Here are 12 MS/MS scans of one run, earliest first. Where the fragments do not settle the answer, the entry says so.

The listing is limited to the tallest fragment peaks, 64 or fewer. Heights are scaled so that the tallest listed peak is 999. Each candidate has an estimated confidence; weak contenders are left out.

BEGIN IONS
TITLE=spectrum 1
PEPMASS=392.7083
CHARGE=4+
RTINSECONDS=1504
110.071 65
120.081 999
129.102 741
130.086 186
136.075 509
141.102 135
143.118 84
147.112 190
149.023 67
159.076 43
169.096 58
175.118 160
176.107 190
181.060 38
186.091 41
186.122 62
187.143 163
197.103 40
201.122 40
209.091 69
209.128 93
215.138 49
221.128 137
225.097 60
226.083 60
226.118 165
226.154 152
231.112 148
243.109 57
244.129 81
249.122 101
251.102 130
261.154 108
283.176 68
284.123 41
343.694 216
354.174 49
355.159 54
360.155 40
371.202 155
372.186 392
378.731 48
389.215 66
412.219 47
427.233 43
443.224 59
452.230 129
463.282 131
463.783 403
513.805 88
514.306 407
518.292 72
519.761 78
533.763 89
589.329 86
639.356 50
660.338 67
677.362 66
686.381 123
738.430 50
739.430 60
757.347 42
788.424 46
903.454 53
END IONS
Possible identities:
1. [Carbamidomethyl]-KPETFKDYLQNK | 60%
2. KPE[Carbamidomethyl]TFKDYLQNK | 5%
The doubt is over which residue is modified.
Ions assigned for the first candidate: 147.112 = y1, 261.154 = y2, 389.215 = y3, 186.122 = b1, 283.176 = b2, 412.219 = b3, 660.338 = b5, 788.424 = b6, 903.454 = b7, 452.230 = b7++, 533.763 = b8++, 129.102 = y1-H2O, 130.086 = y1-NH3, 244.129 = y2-NH3, 371.202 = y3-H2O, 372.186 = y3-NH3, 519.761 = y8-NH3++, 443.224 = b7-H2O++, 120.081 = imm(F), 136.075 = imm(Y)

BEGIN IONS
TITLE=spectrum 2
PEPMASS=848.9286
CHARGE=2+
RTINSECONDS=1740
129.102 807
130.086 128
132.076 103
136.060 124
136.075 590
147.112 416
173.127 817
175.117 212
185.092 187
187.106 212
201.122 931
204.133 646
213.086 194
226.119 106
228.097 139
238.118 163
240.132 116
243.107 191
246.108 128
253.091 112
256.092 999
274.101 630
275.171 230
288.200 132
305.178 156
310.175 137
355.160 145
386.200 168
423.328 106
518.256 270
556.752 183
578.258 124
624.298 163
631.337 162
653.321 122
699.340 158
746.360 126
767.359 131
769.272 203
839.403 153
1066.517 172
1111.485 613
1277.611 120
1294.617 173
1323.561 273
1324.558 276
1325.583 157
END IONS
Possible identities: unidentified

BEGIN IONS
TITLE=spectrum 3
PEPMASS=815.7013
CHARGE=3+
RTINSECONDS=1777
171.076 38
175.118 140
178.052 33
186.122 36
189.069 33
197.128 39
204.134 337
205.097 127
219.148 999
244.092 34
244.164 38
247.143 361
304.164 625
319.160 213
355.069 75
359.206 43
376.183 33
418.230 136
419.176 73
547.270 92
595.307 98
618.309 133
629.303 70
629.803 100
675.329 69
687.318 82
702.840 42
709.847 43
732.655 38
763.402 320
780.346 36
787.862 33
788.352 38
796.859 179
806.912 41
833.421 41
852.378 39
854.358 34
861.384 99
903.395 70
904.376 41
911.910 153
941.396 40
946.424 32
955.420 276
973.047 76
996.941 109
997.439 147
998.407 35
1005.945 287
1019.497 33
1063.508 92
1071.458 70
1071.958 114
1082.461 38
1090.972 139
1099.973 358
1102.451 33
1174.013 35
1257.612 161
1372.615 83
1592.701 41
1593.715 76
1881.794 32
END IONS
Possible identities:
1. VFGMTSTEGYDHTE[Carbamidomethyl]SKAEVDGK | 40%
2. VFGMTSTEGYDH[Carbamidomethyl]TESKAEVDGK | 35%
The doubt is over which residue is modified.
Ions assigned for the first candidate: 204.134 = y2, 319.160 = y3, 418.230 = y4, 547.270 = y5, 618.309 = y6, 833.421 = y8, 1019.497 = y9, 1257.612 = y11, 629.303 = y11++, 1372.615 = y12, 1592.701 = y14, 796.859 = y14++, 861.384 = y15++, 911.910 = y16++, 955.420 = y17++, 1005.945 = y18++, 1071.458 = y19++, 1099.973 = y20++, 247.143 = b2, 304.164 = b3, 186.122 = y2-H2O, 787.862 = y14-H2O++, 788.352 = y14-NH3++, 852.378 = y15-H2O++, 903.395 = y16-NH3++, 946.424 = y17-H2O++, 996.941 = y18-H2O++, 997.439 = y18-NH3++, 1090.972 = y20-H2O++, 1881.794 = b17-NH3, 941.396 = b17-NH3++, 219.148 = a2, 189.069 = internal-GM, 205.097 = internal-FG, 419.176 = internal-TSTE, 629.803 = y11++ iso1, 1071.958 = y19++ iso1, 1593.715 = y14 iso1

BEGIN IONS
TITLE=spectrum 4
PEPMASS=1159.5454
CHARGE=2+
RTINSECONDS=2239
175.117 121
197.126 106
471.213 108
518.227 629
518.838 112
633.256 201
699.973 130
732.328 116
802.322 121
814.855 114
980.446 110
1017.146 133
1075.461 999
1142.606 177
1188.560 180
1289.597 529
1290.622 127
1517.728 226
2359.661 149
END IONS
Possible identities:
1. LTASADNQEVTISQQVDGD[Carbamidomethyl]NR | 35%
Ions assigned: 175.117 = y1, 518.227 = y4, 633.256 = y5, 732.328 = y6, 1075.461 = y9, 1188.560 = y10, 1289.597 = y11, 1517.728 = y13, 197.126 = b2-H2O

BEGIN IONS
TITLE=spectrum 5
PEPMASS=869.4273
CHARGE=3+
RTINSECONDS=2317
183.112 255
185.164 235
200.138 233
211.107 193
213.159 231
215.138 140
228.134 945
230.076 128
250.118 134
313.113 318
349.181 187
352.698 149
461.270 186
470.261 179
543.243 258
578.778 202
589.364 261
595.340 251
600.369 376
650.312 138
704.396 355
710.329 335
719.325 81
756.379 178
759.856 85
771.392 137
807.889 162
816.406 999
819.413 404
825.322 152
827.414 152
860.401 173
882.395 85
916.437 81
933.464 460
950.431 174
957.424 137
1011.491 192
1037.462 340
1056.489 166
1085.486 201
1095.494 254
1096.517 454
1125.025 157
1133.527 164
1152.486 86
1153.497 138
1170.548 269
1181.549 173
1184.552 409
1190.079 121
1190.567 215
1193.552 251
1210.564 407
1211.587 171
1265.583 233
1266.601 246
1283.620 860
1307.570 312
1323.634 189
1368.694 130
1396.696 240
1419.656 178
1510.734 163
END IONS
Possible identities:
1. LNLEDNDRDVVINYNN[Deamidated]DKTNVK | 95%
Protein match: Uncharacterized protein (PHATRDRAFT_49286, B7GA37); Position in protein: 191-212; Species: Phaeodactylum tricornutum
Ions assigned: 461.270 = y4, 589.364 = y5, 704.396 = y6, 352.698 = y6++, 819.413 = y7, 933.464 = y8, 1096.517 = y9, 1210.564 = y10, 1323.634 = y11, 1011.491 = y17++, 1133.527 = y19++, 1190.079 = y20++, 228.134 = b2, 470.261 = b4, 1085.486 = b9, 543.243 = b9++, 1184.552 = b10, 1283.620 = b11, 1396.696 = b12, 1510.734 = b13, 916.437 = y8-NH3, 1193.552 = y10-NH3, 1125.025 = y19-NH3++, 1181.549 = y20-NH3++, 211.107 = b2-NH3, 1266.601 = b11-NH3, 200.138 = a2, 185.164 = internal-VI-CO, 213.159 = internal-VI, 230.076 = internal-DN

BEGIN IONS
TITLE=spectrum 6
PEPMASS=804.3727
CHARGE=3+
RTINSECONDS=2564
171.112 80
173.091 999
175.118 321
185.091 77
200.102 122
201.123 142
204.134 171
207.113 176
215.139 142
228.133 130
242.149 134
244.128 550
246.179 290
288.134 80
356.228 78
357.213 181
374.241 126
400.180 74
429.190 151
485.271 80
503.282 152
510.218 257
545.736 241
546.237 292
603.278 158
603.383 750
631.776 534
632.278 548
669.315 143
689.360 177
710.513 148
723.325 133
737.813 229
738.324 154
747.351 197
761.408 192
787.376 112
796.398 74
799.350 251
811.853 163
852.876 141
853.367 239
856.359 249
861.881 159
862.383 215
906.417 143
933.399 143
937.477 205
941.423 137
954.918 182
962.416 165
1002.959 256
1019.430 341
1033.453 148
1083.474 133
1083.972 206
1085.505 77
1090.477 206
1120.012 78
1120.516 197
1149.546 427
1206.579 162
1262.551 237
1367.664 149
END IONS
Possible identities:
1. TAAYGH[Carbamidomethyl]FGREDPDFTWEQVK | 25%
2. TAAYGHFGRED[Carbamidomethyl]PDFTWEQVK | 5%
3. TAAYGHFGRE[Carbamidomethyl]DPDFTWEQVK | 5%
The doubt is over which residue is modified.
Ions assigned for the first candidate: 246.179 = y2, 374.241 = y3, 503.282 = y4, 689.360 = y5, 937.477 = y7, 1149.546 = y9, 1002.959 = y16++, 1120.012 = y18++, 173.091 = b2, 244.128 = b3, 862.383 = b8, 1262.551 = b11, 631.776 = b11++, 737.813 = b13++, 861.881 = b15++, 954.918 = b16++, 1019.430 = b17++, 1083.474 = b18++, 356.228 = y3-H2O, 357.213 = y3-NH3, 485.271 = y4-H2O, 852.876 = b15-H2O++, 853.367 = b15-NH3++, 228.133 = internal-QV, 288.134 = internal-TW, 632.278 = b11++ iso1, 1083.972 = b18++ iso1, 1120.516 = y18++ iso1

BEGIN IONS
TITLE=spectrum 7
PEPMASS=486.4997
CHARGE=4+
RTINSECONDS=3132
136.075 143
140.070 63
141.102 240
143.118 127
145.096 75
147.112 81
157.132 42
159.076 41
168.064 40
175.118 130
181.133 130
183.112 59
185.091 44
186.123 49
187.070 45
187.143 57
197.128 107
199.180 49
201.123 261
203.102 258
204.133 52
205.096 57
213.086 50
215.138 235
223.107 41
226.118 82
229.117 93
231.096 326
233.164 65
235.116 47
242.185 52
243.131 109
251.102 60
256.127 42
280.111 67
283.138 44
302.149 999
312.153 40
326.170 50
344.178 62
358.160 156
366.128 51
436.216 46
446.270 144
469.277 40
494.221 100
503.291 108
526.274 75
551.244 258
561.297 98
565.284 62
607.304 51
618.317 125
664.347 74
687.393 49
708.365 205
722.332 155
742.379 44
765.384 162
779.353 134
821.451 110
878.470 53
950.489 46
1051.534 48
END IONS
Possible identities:
1. [Carbamidomethyl]-KSYDLDITEIFDGNKK | 85%
Ions assigned: 147.112 = y1, 446.270 = y4, 561.297 = y5, 708.365 = y6, 821.451 = y7, 950.489 = y8, 1051.534 = y9, 526.274 = y9++, 186.123 = b1, 436.216 = b3, 551.244 = b4, 779.353 = b6, 256.127 = b2-NH3, 326.170 = internal-ITE-H2O, 344.178 = internal-ITE, 366.128 = internal-SYD, 136.075 = imm(Y)

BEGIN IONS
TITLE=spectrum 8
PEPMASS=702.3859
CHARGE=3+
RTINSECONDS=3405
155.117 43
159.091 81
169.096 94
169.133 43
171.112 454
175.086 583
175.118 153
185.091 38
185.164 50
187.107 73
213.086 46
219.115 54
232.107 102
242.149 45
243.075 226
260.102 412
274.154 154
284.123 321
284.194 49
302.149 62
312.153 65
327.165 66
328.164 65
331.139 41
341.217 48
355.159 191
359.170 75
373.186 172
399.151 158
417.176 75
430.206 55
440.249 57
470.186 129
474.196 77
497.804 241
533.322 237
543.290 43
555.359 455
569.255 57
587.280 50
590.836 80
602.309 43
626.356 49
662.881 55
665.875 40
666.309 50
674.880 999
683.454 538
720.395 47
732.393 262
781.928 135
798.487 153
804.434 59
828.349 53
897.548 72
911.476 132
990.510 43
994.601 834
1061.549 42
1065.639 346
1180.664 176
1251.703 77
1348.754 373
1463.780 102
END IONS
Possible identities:
1. AVIGW[Oxidation]VDPADAPVDKPGLLR | 90%
Protein match: Uncharacterized protein (PTTT1_LOCUS39300, A0A8J9SEX7); Position in protein: 97-116; Species: Phaeodactylum tricornutum
Ions assigned: 175.118 = y1, 555.359 = y5, 683.454 = y6, 798.487 = y7, 897.548 = y8, 994.601 = y9, 497.804 = y9++, 1065.639 = y10, 533.322 = y10++, 1180.664 = y11, 590.836 = y11++, 1251.703 = y12, 626.356 = y12++, 1348.754 = y13, 674.880 = y13++, 1463.780 = y14, 732.393 = y14++, 781.928 = y15++, 911.476 = y17++, 171.112 = b2, 284.194 = b3, 341.217 = b4, 543.290 = b5, 665.875 = y13-H2O++, 169.096 = internal-PA, 185.091 = internal-DP-CO, 213.086 = internal-DP, 232.107 = internal-GW[Oxidation]-CO, 260.102 = internal-GW[Oxidation], 274.154 = internal-W[Oxidation]V-CO, 284.123 = internal-DPA, 302.149 = internal-W[Oxidation]V, 312.153 = internal-VDP, 355.159 = internal-PADA, 359.170 = internal-GW[Oxidation]V, 373.186 = internal-IGW[Oxidation], 399.151 = internal-DPAD, 417.176 = internal-W[Oxidation]VD, 440.249 = internal-PVDK, 474.196 = internal-GW[Oxidation]VD, 159.091 = imm(W)

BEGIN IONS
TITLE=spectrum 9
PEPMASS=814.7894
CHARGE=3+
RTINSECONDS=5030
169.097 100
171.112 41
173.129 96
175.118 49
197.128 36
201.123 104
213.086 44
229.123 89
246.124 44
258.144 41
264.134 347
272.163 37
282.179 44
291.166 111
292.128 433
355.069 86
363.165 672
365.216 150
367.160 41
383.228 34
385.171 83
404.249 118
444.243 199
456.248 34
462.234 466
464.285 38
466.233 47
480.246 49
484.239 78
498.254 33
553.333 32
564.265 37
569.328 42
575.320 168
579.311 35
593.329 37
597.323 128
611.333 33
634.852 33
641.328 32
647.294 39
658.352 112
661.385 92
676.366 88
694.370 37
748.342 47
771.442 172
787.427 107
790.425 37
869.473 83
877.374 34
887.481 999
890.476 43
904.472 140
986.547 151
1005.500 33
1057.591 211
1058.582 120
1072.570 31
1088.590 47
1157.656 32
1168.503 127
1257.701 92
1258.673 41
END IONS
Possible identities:
1. [Carbamidomethyl]-SFAVLTLDPALTVAVPEGTVISGK | 75%
Ions assigned: 291.166 = y3, 404.249 = y4, 661.385 = y7, 790.425 = y8, 887.481 = y9, 444.243 = y9++, 986.547 = y10, 1057.591 = y11, 1257.701 = y13, 292.128 = b2, 363.165 = b3, 462.234 = b4, 575.320 = b5, 676.366 = b6, 904.472 = b8, 1072.570 = b10, 869.473 = y9-H2O, 658.352 = b6-H2O, 771.442 = b7-H2O, 264.134 = a2, 169.097 = internal-PA, 171.112 = internal-AV, 173.129 = internal-TV-CO, 197.128 = internal-VP, 201.123 = internal-TV, 213.086 = internal-DP, 258.144 = internal-GTV, 282.179 = internal-PAL, 383.228 = internal-PALT, 385.171 = internal-PEGT, 484.239 = internal-PEGTV, 553.333 = internal-PALTVA, 597.323 = internal-PEGTVI

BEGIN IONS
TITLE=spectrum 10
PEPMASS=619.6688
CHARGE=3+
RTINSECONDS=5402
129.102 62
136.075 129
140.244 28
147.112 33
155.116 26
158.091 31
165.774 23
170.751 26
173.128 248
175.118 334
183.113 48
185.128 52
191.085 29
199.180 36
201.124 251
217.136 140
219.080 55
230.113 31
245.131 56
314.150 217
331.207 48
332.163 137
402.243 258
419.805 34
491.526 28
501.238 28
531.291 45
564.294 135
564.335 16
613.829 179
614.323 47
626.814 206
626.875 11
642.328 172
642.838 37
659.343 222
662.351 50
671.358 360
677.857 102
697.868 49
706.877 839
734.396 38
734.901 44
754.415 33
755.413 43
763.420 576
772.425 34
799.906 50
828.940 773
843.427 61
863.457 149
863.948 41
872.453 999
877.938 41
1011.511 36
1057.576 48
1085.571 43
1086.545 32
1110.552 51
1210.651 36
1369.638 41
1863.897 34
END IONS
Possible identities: unassigned

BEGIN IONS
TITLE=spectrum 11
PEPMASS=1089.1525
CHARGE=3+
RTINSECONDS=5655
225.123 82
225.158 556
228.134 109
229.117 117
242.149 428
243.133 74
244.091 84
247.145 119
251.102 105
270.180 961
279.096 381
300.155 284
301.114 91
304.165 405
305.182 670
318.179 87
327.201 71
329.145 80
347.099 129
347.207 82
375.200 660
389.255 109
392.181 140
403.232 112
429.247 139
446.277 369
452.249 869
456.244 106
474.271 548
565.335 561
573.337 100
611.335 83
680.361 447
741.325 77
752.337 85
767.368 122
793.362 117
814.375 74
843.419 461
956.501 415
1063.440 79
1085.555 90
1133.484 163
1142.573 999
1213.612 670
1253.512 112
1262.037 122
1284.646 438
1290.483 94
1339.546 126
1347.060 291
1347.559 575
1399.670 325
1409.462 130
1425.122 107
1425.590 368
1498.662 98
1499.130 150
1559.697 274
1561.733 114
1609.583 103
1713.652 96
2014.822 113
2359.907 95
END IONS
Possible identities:
1. VAVFGVGDQQSYGDNFC[Carbamidomethyl]DAAGELYDLFSAK, carrying a sodium ion in place of a proton (+21.982 Da) at an undetermined site | 90%
Protein match: Flavodoxin-like domain-containing protein (PTTT1_LOCUS35102, A0A8J9X989); Position in protein: 121-150; Species: Phaeodactylum tricornutum
Ions assigned: 305.182 = y3, 452.249 = y4, 565.335 = y5, 680.361 = y6, 843.419 = y7, 956.501 = y8, 1085.555 = y9, 1142.573 = y10, 1213.612 = y11, 1284.646 = y12, 1399.670 = y13, 2014.822 = y18, 1347.060 = y24++, 1425.122 = y26++, 1498.662 = y27++, 270.180 = b3, 474.271 = b5, 573.337 = b6, 1559.697 = b15, 446.277 = a5, 225.123 = internal-EL-H2O, 229.117 = internal-DL, 243.133 = internal-EL, 244.091 = internal-DQ, 247.145 = internal-VF, 251.102 = internal-SY, 279.096 = internal-YD, 300.155 = internal-GEL, 301.114 = internal-GDQ, 304.165 = internal-VFG, 318.179 = internal-AVF, 329.145 = internal-GVGD, 347.099 = internal-C[Carbamidomethyl]DA, 375.200 = internal-AVFG, 392.181 = internal-LYD, 403.232 = internal-VFGV, 1347.559 = y24++ iso1

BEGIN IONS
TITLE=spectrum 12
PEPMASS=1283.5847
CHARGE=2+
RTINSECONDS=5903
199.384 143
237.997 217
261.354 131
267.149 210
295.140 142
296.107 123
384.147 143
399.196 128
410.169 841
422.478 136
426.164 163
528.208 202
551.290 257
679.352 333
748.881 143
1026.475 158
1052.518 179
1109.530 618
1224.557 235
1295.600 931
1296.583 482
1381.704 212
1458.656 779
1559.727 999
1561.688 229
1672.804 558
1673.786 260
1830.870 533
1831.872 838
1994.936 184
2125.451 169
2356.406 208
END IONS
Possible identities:
1. FFDYYGTLTYADEW[Oxidation]VQSAFAR | 70%
Ions assigned: 551.290 = y5, 679.352 = y6, 1109.530 = y9, 1224.557 = y10, 1295.600 = y11, 1458.656 = y12, 1559.727 = y13, 1672.804 = y14, 1830.870 = y16, 295.140 = b2, 410.169 = b3, 267.149 = a2, 426.164 = internal-FDY, 1831.872 = y16 iso1

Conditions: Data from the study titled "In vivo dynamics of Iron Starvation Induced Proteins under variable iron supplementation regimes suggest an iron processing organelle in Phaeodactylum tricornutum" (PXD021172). The sample was obtained from Phaeodactylum tricornutum. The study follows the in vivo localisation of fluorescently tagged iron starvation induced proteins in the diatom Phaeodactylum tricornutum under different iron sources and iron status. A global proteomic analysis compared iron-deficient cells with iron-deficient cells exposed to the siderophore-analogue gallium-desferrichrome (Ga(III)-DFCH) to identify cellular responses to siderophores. Cells grown in Mf medium, then 3 days iron-deficient ± 1 µM Ga(III)-DFCH; sonication with digitonin, acetone precipitation, trypsin digestion, ZipTip desalting; nanoLC C18 50 cm, 2 h gradient, Q Exactive Plus, HCD Top20 DDA. Conditions of this sample: material: cells. Digest: trypsin. The instrument used was Q Exactive Plus.